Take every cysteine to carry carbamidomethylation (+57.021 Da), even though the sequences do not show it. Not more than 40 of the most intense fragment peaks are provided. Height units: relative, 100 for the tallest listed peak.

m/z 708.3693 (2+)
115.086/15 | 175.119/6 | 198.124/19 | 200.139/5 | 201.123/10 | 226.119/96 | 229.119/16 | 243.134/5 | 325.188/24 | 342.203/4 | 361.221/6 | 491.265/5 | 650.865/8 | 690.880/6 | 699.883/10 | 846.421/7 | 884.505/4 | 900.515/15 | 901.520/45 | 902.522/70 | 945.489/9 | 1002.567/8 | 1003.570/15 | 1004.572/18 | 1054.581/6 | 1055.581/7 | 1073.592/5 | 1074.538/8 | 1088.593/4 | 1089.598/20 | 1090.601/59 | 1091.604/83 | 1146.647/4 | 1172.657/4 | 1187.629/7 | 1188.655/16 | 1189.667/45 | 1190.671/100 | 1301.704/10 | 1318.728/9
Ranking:
* VEIEVDDDLIQK (highly likely)
Calculated mass: 1414.7191 Da; Error: +3.5 ppm; Intensity explained: 7%; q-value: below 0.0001
Explained peaks: 846.421 (y7), 945.489 (y8), 1074.538 (y9), 1187.629 (y10), 229.119 (b2), 342.203 (b3), 201.123 (a2)

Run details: Taxon: Mycobacterium tuberculosis H37Rv. Protein cleavage by trypsin. Spectra from Orbitrap Eclipse.